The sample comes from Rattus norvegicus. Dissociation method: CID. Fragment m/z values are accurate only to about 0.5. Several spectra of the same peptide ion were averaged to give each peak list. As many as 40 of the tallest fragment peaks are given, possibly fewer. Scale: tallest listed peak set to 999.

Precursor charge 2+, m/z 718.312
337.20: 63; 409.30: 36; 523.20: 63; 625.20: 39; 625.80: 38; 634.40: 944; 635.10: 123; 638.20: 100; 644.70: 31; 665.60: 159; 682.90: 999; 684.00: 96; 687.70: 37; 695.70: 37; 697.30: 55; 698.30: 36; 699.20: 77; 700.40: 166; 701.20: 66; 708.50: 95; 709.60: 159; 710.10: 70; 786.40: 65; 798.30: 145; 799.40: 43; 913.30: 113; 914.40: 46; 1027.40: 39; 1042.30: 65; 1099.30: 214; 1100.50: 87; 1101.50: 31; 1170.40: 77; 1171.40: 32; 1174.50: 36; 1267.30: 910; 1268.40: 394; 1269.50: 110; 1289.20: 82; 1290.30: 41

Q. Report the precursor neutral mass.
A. In daltons, 1434.609, from (m/z − 1.00728) × 2.

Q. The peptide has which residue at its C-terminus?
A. Lysine (K)

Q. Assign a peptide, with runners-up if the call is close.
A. APPAGEDTC(cam)QFDK (very strong, 99%)

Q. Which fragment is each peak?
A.
337.20  b4
409.30  y3
523.20  b6
625.20  y11-H2O(2+)
634.40  y11(2+)
638.20  b7
682.90  y12(2+)
697.30  y5
798.30  y6
799.40  y6 iso1
913.30  y7
914.40  y7 iso1
1027.40  b10
1042.30  y8
1099.30  y9
1100.50  y9 iso1
1170.40  y10
1171.40  y10 iso1
1174.50  b11
1267.30  y11
1268.40  y11 iso1

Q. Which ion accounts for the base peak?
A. m/z 682.90 is labelled y12(2+), which refers to the last 12 residues (PPAGEDTCQFDK), charge 2+.

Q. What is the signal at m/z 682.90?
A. m/z 682.90 is due to y12(2+), that is, the last 12 residues (PPAGEDTCQFDK), charge 2+.